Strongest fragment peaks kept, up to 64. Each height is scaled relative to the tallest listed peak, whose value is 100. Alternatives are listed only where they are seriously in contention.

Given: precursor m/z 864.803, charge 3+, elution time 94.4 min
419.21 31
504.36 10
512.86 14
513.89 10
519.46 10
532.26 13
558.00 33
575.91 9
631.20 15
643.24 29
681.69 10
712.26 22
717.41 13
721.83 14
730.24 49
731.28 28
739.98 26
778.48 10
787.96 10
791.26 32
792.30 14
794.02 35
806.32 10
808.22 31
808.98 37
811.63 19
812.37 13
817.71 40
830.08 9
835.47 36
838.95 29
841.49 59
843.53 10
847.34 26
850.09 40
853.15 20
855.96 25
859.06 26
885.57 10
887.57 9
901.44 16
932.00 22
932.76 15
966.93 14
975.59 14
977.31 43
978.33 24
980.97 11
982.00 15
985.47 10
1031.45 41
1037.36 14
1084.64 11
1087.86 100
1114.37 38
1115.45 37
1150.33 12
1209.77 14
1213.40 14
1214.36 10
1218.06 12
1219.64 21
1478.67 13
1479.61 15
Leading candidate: (+229.16)-EGAGVSPPLITQVHWC(+57.02)VLPFR
Estimated confidence: 99%
Lower-ranked matches: none close
Mods: a TMT 6/10/11-plex tag on the N-terminus and carbamidomethylation on C16
Monoisotopic mass: 2591.3885 Da
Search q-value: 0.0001
Observed mass: 2591.387 Da
Residues whose order the peaks leave open: E1-V5, P7-L9, T11-Q12, P19-F20
Interpreted peaks:
419.21 → y3
519.46 → y12(3+) or b9(2+)
532.26 → y4
575.91 → b10(2+)
631.20 → y5
643.24 → b5
712.26 → b6-H2O
721.83 → y11(2+)
730.24 → b6
731.28 → b6 iso1
739.98 → b13(2+)
778.48 → y12(2+)
791.26 → y6
792.30 → y6 iso1
808.22 → b14(2+)
901.44 → b15(2+)
932.00 → y15(2+)
975.59 → y16(2+)
977.31 → y7
978.33 → y7 iso1
1031.45 → b17(2+)
1037.36 → b9
1087.86 → b18(2+)
1114.37 → y8
1209.77 → b20(2+)
1213.40 → y9
1214.36 → y9 iso1
1478.67 → b13
1479.61 → b13 iso1

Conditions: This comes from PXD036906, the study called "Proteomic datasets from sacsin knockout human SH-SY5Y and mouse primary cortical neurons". Sampled organism(s): Mus musculus. Proteolysis was carried out with trypsin. Fragmentation = CID. Fragment tolerance: 0.5 m/z.